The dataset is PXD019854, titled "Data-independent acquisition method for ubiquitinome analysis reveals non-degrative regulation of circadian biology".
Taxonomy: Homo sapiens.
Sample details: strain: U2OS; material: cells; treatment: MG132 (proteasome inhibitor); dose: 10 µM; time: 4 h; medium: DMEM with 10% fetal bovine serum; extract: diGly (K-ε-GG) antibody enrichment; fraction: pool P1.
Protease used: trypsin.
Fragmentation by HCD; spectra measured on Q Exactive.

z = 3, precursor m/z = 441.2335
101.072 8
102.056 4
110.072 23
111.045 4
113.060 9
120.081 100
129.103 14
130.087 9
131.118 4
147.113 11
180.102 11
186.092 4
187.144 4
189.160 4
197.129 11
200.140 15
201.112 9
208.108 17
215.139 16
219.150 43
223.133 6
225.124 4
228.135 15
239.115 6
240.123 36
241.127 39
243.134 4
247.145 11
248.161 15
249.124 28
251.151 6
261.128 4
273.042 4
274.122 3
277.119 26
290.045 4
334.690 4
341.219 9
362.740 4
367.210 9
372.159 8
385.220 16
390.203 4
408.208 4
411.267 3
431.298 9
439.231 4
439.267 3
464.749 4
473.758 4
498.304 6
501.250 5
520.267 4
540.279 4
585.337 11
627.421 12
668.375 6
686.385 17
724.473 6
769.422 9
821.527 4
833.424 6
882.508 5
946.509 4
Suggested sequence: VFELM(ox)TSLHTK (prob. 99%)
Theoretical neutral mass: 1320.6748 Da
Mass error: +2.9 ppm
Share of listed intensity explained: 61%
Bonds covered: 9 of 10
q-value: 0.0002
Protein: Proteasome activator complex subunit 1 (PSME1, Q06323)
Taxon: Homo sapiens
Observed mass: 1320.679 Da
Order not fixed by the main ion series: V1-F2
Fragment matches: y1+ +K (147.113); y2+ +T (248.161); y3+ +H (385.220); y4+ +L (498.304); y5+ +S (585.337); y6+ +T (686.385); y7+ +M(ox) (833.424); y8+ +L (946.509); y8++ (473.758); b2+ +VF (247.145); y1-H2O+ (129.103); y1-NH3+ (130.087); y3-H2O+ (367.210); y6-H2O+ (668.375); y6-H2O++ (334.690); y7-CH4SO+ (769.422); y7-H2O++ (408.208); y8-CH4SO+ (882.508); y8-H2O++ (464.749); a2+ (219.150); int EL-CO (215.139); int EL-H2O (225.124); int HT (239.115); int EL (243.134); int FE-CO (249.124); int LH (251.151); int LM(ox) (261.128); int FE (277.119); int FEL (390.203); int TSLH (439.231); immonium E (102.056); immonium H (110.072); immonium F (120.081)